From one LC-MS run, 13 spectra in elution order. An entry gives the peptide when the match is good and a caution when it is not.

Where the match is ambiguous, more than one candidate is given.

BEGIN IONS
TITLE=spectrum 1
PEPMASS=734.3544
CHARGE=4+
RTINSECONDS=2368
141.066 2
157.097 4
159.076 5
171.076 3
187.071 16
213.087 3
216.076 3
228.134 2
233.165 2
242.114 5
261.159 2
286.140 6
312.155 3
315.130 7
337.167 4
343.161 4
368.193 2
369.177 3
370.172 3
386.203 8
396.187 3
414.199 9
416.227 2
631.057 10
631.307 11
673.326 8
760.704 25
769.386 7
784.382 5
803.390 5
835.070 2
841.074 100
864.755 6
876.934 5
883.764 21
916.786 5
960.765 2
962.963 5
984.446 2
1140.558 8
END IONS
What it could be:
  GEVGAP[Oxidation]GAP[Oxidation]GGKGDSGAP[Oxidation]GERGPP[Oxidation]GTAGIP[Oxidation]GAR - very low
Peak identities: 157.097 [int(VG)]; 159.076 [a2]; 171.076 [int(P[Oxidation]G)]; 187.071 [b2]; 228.134 [int(VGA)]; 242.114 [int(GAP[Oxidation])]; 286.140 [b3]; 343.161 [b4]; 369.177 [int(PP[Oxidation]GT)]; 386.203 [a5]; 396.187 [b5-H2O]; 414.199 [b5]; 416.227 [y4]; 760.704 [y25^3+]; 769.386 [y16^2+]; 784.382 [y26^3+]; 803.390 [y27^3+]; 841.074 [y28^3+]; 864.755 [y29^3+]; 876.934 [y19^2+]; 883.764 [y30^3+]; 916.786 [y31^3+]; 962.963 [y21^2+]; 1140.558 [y25^2+]

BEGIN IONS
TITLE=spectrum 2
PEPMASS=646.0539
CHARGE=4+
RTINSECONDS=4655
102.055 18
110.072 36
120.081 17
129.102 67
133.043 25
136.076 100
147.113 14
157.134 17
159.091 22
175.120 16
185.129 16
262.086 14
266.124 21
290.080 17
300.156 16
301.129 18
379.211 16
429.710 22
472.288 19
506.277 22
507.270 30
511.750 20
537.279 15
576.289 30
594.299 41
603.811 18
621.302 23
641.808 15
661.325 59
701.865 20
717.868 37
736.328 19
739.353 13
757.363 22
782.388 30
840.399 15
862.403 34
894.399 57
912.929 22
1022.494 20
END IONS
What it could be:
  HQIQSYTC[Carbamidomethyl]EIDALKGTN[Deamidated]DSLMR - high
Elemental formula: C107H173N31O39S2; Source protein: Desmin (Des, P31001)
Peak identities: 102.055 [immonium E]; 110.072 [immonium H]; 133.043 [immonium C(cam)]; 136.076 [immonium Y]; 157.134 [int(AL-CO)]; 175.120 [y1]; 185.129 [int(AL)]; 262.086 [int(TC[Carbamidomethyl])]; 266.124 [b2]; 290.080 [int(C[Carbamidomethyl]E)]; 300.156 [int(IDA)]; 379.211 [b3]; 429.710 [b7^2+]; 506.277 [y4]; 507.270 [b4]; 511.750 [y9^2+]; 576.289 [b5-H2O]; 594.299 [b5]; 603.811 [y11^2+]; 621.302 [y5]; 661.325 [y12^2+]; 717.868 [y13^2+]; 736.328 [y6]; 739.353 [b6-H2O]; 757.363 [b6]; 782.388 [y14^2+]; 840.399 [b7-H2O]; 862.403 [y15^2+]; 894.399 [y8]; 912.929 [y16^2+]; 1022.494 [y9]

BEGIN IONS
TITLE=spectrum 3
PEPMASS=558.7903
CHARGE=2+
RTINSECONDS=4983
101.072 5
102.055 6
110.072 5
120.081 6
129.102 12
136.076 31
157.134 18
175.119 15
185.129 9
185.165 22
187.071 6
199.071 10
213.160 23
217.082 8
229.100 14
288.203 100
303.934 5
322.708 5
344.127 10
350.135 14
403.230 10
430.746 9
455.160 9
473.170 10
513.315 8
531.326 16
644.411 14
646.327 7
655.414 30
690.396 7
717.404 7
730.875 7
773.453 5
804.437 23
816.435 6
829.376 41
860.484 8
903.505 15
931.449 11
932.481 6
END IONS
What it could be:
  C[Pyro-carbamidomethyl]ISELKDIR - medium
Peak identities: 102.055 [immonium E]; 175.119 [y1]; 199.071 [int(SE-H2O)]; 217.082 [int(SE)]; 229.100 [a2]; 288.203 [y2]; 322.708 [y5^2+]; 344.127 [b3]; 403.230 [y3]; 430.746 [y7^2+]; 455.160 [b4-H2O]; 473.170 [b4]; 513.315 [y4-H2O]; 531.326 [y4]; 644.411 [y5]; 773.453 [y6]; 829.376 [b7]; 860.484 [y7]

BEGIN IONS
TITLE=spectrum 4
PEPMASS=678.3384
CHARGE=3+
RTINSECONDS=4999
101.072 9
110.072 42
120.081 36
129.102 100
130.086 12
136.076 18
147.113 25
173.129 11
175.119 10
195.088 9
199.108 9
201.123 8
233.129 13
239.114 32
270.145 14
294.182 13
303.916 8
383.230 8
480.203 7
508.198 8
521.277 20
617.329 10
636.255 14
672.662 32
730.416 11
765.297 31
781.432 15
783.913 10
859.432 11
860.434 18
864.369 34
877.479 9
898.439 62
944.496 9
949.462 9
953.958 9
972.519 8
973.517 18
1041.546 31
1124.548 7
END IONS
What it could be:
  C[Pyro-carbamidomethyl]VQHQEVKPYTMALAFK - medium
Peak identities: 101.072 [immonium Q]; 110.072 [immonium H]; 120.081 [immonium F]; 129.102 [y1-H2O]; 130.086 [y1-NH3]; 136.076 [immonium Y]; 147.113 [y1]; 294.182 [y2]; 480.203 [a4]; 508.198 [b4]; 521.277 [y9^2+]; 636.255 [b5]; 672.662 [precursor-NH3^3+]; 765.297 [b6]; 781.432 [y7]; 864.369 [b7]; 944.496 [y8]; 1041.546 [y9]

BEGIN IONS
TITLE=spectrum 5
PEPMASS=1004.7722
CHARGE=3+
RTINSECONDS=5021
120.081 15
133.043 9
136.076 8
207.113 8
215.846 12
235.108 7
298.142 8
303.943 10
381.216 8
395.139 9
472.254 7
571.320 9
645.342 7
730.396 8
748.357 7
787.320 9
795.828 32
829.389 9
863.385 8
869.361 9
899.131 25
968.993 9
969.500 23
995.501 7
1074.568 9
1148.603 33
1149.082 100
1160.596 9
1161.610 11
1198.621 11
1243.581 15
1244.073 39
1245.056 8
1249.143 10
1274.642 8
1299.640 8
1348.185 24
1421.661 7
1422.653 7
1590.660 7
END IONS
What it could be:
  EGEATKDSLDDLFPNEEEEDSGNDLSR selected as M+1 - low
Peak identities: 120.081 [immonium F]; 472.254 [y4-H2O]; 748.357 [y7]; 787.320 [y14-NH3^2+]; 795.828 [y14^2+]; 863.385 [y8]; 869.361 [y15^2+]; 1590.660 [y14]

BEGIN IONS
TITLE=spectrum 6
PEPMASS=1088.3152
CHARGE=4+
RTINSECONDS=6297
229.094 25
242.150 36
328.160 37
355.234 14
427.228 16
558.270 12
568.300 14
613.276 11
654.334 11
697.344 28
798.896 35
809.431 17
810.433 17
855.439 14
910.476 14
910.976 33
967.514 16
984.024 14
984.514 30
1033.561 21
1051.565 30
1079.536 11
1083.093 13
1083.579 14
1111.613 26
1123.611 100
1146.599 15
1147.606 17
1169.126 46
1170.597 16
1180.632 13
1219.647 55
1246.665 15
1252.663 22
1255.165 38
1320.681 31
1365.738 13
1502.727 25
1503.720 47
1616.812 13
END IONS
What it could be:
  NNVVSVNKEPVAETDIMATN[Deamidated]GVVYAINTVLQPPANRPQER selected as M+1 - fairly high
Elemental formula: C187H306N54O63S; Source protein: Transforming growth factor-beta-induced protein ig-h3 (Tgfbi, P82198)
Peak identities: 229.094 [b2]; 242.150 [int(LQ)]; 328.160 [b3]; 427.228 [b4]; 798.896 [b15^2+]; 810.433 [y14^2+]; 855.439 [b16^2+]; 967.514 [y8]; 984.024 [y17^2+]; 984.514 [b9]; 1033.561 [y18^2+]; 1083.093 [y19^2+]; 1111.613 [y20^2+]; 1169.126 [y21^2+]; 1180.632 [b11]; 1219.647 [y22^2+]; 1246.665 [y23-NH3^2+]; 1255.165 [y23^2+]; 1320.681 [y24^2+]

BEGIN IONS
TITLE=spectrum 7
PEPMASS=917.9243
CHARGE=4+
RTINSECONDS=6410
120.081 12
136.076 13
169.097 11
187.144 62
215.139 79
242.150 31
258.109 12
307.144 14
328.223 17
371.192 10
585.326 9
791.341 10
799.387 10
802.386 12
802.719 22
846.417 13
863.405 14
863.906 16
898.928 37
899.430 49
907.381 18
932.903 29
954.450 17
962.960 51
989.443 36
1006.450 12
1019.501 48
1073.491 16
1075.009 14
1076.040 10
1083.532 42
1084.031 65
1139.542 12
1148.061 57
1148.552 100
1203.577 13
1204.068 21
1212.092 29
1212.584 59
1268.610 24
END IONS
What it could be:
  K[Carbamyl]AHC[Carbamidomethyl]LSEVEHDTMPADLPAIAADFVEDQEVC[Carbamidomethyl]K - very low
  [Carbamyl]-KAHC[Carbamidomethyl]LSEVEHDTMPADLPAIAADFVEDQEVC[Carbamidomethyl]K - very low
Peak identities (best match): 120.081 [immonium F]; 307.144 [y2]; 791.341 [b13^2+]; 907.381 [y7]; 932.903 [b16^2+]; 989.443 [b17^2+]; 1006.450 [y8]; 1073.491 [b19^2+]

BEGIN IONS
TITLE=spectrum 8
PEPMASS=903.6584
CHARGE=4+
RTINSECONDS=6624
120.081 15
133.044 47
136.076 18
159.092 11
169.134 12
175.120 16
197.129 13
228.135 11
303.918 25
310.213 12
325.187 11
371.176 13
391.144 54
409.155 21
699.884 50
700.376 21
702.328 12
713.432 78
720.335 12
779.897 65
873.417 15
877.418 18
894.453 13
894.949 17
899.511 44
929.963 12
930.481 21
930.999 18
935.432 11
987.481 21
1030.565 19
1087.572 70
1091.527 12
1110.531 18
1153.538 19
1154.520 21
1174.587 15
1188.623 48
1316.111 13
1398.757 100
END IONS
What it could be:
  SSTSSWSEEPVQSNMDISTGHMILAYMEDHLK selected as M+1 - low
  SSTSSWSEEPVQ[Deamidated]SNMDISTGHMILAYMEDHLK - very low
  SSTSSWSEEPVQSN[Deamidated]MDISTGHMILAYMEDHLK - very low
Peak identities (best match): 136.076 [immonium Y]; 159.092 [immonium W]; 702.328 [y18^3+]; 873.417 [y15^2+]; 877.418 [y23^3+]; 929.963 [y16^2+]; 935.432 [y7]; 987.481 [y17^2+]; 1153.538 [y20^2+]

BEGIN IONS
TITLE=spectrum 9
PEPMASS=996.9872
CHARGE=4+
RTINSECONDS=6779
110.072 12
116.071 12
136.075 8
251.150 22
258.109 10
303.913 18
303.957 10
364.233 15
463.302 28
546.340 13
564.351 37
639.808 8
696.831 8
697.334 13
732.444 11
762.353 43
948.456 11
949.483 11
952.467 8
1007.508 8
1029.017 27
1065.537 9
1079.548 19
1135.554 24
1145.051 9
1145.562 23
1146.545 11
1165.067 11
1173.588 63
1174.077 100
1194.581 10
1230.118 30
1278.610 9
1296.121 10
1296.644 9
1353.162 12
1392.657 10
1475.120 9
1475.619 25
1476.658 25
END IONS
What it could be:
  HLIVTPAGC[Carbamidomethyl]GEQNM[Oxidation]IGMTPTVIAVHYLDQTEQWEK selected as M+2 - fairly high
Elemental formula: C174H272N46O55S3; Source protein: Complement C3 (C3, P01027)
Peak identities: 110.072 [immonium H]; 136.075 [immonium Y]; 251.150 [b2]; 258.109 [int(EQ)]; 364.233 [b3]; 463.302 [b4]; 546.340 [b5-H2O]; 564.351 [b5]; 732.444 [b7]; 948.456 [y7]; 949.483 [b9]; 1029.017 [y17^2+]; 1079.548 [y18^2+]; 1135.554 [b11]; 1145.051 [y19^2+]; 1145.562 [y19^2+ isotope]; 1165.067 [y20-NH3^2+]; 1173.588 [y20^2+]; 1230.118 [y21^2+]; 1476.658 [y11]

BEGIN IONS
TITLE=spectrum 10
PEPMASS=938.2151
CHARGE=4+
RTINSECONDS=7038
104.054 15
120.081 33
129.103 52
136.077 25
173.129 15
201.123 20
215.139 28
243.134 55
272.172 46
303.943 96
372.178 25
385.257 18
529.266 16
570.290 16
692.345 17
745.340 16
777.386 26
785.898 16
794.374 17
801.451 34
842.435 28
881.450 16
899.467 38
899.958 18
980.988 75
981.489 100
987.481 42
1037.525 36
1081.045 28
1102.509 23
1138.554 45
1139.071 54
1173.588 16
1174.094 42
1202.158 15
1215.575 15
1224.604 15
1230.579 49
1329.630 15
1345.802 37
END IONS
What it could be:
  LEEVC[Carbamidomethyl]LKDPMSVADSLYNLQLVQDFC[Carbamidomethyl]ASHLPR selected as M+2 - high
Elemental formula: C163H259N43O52S3; Source protein: Calmodulin-regulated spectrin-associated protein 3 (Camsap3, Q80VC9)
Peak identities: 104.054 [immonium M]; 120.081 [immonium F]; 136.077 [immonium Y]; 173.129 [int(SL-CO)]; 201.123 [int(SL)]; 215.139 [a2]; 243.134 [b2]; 272.172 [y2]; 372.178 [b3]; 385.257 [y3]; 692.345 [b12-H2O^2+]; 777.386 [y13-NH3^2+]; 785.898 [y13^2+]; 794.374 [b14^2+]; 842.435 [y14^2+]; 899.467 [y15^2+]; 980.988 [y16^2+]; 981.489 [y16^2+ isotope]; 987.481 [b8]; 1037.525 [y17^2+]; 1081.045 [y18^2+]; 1102.509 [y9]; 1138.554 [y19^2+]; 1174.094 [y20^2+]; 1215.575 [b10]; 1230.579 [y10]; 1329.630 [y11]

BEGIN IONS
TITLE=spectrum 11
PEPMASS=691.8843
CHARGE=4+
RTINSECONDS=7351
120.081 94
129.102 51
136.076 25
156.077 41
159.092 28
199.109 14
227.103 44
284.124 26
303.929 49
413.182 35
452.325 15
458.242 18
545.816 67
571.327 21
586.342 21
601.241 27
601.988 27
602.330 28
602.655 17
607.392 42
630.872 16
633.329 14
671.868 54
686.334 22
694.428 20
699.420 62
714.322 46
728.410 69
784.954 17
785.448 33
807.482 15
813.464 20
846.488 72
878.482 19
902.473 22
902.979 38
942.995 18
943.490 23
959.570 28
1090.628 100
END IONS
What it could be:
  IFKPAAAFLPEWMGIPADLSPLLKH selected as M+2 - fairly high
Elemental formula: C134H204N30O31S; Source protein: Galactoside alpha-(1,2)-fucosyltransferase 2 (Fut2, Q9JL27)
Peak identities: 120.081 [immonium F]; 156.077 [y1]; 159.092 [immonium W]; 199.109 [int(PE-CO)]; 227.103 [int(PE)]; 284.124 [int(PAD)]; 413.182 [int(PEW)]; 452.325 [int(PLLK)]; 458.242 [int(PAAAF)]; 545.816 [y10^2+]; 571.327 [int(PAAAFL)]; 601.241 [int(PEWMG)]; 601.988 [y16^3+]; 607.392 [y5]; 630.872 [y12^2+]; 694.428 [y6]; 699.420 [b7]; 846.488 [b8]; 902.473 [y16^2+]; 902.979 [y16^2+ isotope]; 959.570 [b9]; 1090.628 [y10]

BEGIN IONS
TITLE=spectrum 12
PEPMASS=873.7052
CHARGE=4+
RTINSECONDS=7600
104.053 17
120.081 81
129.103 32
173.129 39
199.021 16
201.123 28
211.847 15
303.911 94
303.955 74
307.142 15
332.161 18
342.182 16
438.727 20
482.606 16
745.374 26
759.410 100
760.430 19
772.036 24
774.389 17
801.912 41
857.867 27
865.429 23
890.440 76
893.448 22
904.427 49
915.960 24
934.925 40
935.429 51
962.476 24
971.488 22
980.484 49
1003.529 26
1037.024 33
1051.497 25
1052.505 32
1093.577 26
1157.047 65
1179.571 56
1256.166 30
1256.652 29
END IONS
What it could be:
  TVYSVLETSPDILLEEVILVDDYSDREHLK selected as M+1 - fairly high
Elemental formula: C156H248N36O54; Source protein: Polypeptide N-acetylgalactosaminyltransferase 12 (Galnt12, Q8BGT9)
Peak identities: 129.103 [y1-H2O]; 173.129 [a2]; 201.123 [b2]; 745.374 [y12^2+]; 774.389 [b7-H2O]; 801.912 [y13^2+]; 893.448 [b8]; 915.960 [y15^2+]; 962.476 [b9-H2O]; 971.488 [y16-H2O^2+]; 980.484 [b9]; 1037.024 [y17^2+]; 1093.577 [y18^2+]; 1256.166 [y21^2+]

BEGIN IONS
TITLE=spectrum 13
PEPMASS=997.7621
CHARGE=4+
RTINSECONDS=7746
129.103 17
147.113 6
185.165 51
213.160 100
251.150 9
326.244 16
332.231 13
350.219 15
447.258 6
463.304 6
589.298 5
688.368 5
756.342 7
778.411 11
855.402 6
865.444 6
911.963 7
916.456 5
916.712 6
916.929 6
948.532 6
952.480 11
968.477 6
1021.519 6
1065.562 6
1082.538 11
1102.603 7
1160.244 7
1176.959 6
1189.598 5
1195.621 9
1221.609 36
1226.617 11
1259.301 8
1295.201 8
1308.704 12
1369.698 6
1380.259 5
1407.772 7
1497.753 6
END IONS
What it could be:
  LVLPSPLYHC[Carbamidomethyl]LGSVGGTMVSMMHGATLLLSSPSFN[Deamidated]GKK - fairly high
Elemental formula: C177H287N45O51S4; Source protein: Medium-chain acyl-CoA ligase ACSF2, mitochondrial (Acsf2, Q8VCW8)
Peak identities: 129.103 [y1-H2O]; 147.113 [y1]; 185.165 [a2]; 213.160 [b2]; 326.244 [b3]; 332.231 [y3]; 447.258 [y4]; 778.411 [y7]; 865.444 [y8]; 916.456 [y35^4+]; 916.712 [y35^4+ isotope]; 952.480 [y9]; 1065.562 [y10]; 1160.244 [y33^3+]; 1189.598 [y23-NH3^2+]; 1221.609 [y35^3+]; 1226.617 [y24^2+]; 1259.301 [y36^3+]

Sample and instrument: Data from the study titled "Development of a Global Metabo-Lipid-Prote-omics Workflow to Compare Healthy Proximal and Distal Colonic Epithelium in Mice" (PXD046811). Biological source: Mus musculus. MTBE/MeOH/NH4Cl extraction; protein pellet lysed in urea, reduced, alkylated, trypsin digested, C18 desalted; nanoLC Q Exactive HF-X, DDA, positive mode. Sample conditions: genotype: wild type; health: healthy. The proteins had been digested by trypsin. Spectra were acquired by HCD fragmentation; the instrument was Q Exactive HF-X.